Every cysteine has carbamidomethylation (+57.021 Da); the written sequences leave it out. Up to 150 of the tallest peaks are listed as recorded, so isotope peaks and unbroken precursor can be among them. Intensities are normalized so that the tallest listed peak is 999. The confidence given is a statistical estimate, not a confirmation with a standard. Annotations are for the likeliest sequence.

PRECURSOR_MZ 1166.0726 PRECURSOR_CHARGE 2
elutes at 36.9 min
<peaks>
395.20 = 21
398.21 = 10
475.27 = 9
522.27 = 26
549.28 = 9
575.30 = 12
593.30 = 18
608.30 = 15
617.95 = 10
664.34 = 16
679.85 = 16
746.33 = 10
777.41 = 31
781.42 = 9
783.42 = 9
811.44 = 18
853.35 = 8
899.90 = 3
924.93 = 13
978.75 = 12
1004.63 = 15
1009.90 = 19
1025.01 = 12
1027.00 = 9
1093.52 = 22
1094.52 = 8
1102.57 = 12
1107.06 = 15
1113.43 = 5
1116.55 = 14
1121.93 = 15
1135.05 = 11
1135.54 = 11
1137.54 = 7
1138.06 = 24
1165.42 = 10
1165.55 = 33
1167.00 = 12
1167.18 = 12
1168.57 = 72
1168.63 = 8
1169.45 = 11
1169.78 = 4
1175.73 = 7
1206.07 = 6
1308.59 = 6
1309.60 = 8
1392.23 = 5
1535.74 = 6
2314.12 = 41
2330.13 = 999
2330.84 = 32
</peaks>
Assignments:
* 1093.52 = y9
* 1308.59 = y11 +TN
* 522.27 = b5
* 593.30 = b6 +A
* 664.34 = b7 +A
* 777.41 = b8 +I
* 575.30 = b6-H2O
* 1094.52 = y9 isotope
* 1309.60 = y11 isotope
Best candidate: LGDHVAAIM(ox)VTNPNTCGLFER (prob. 90%)
Molecular formula: C99H159N29O32S2 | Matched intensity: 8% | Backbone bonds with an ion: 6 of 20 | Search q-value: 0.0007 | Source protein: Probable glycine dehydrogenase (decarboxylating) subunit 2 (gcvPB, Q9A354) | Taxon: Caulobacter vibrioides | Measured neutral mass: 2330.131 Da

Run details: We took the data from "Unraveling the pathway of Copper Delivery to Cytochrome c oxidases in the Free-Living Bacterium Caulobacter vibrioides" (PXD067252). The biological material was derived from Caulobacter vibrioides NA1000. Sample details: strain: NA1000; material: whole cells. Enzyme: trypsin. MS/MS acquired on timsTOF Pro.